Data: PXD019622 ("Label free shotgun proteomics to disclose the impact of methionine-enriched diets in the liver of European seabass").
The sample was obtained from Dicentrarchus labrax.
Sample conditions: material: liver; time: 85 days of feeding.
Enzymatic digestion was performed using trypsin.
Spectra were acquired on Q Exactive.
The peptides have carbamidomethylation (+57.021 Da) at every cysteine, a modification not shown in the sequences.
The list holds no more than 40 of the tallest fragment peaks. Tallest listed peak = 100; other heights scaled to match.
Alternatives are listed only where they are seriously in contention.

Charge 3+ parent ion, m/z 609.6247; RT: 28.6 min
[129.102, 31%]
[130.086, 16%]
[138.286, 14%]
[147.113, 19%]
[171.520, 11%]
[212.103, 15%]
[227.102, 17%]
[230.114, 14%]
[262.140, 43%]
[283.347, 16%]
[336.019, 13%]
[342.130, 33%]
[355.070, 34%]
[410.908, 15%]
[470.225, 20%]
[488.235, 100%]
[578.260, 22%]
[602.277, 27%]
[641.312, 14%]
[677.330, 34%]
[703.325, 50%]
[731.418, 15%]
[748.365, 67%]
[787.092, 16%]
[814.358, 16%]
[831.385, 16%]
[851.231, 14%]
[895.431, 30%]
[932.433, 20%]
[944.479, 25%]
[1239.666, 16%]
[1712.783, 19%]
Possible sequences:
1. KTCTSVAFTQTNPEDK | secure
PTMs: only the fixed ones; Elemental formula: C76H123N21O29S; Precursor mass error: +0.4 ppm; Matched intensity: 72%; Backbone bonds with an ion: 10 of 15; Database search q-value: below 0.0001; Measured neutral mass: 1825.852 Da
Fragment matches:
ion	m/z
y1	147.113
y2	262.140
y4	488.235
y5	602.277
y6	703.325
y7	831.385
y8	932.433
b5	578.260
b6	677.330
b7	748.365
b8	895.431
y1-H2O	129.102
y1-NH3	130.086
y4-H2O	470.225
y7-NH3	814.358
NP internal	212.103
PE internal	227.102
TQ internal	230.114
PED internal	342.130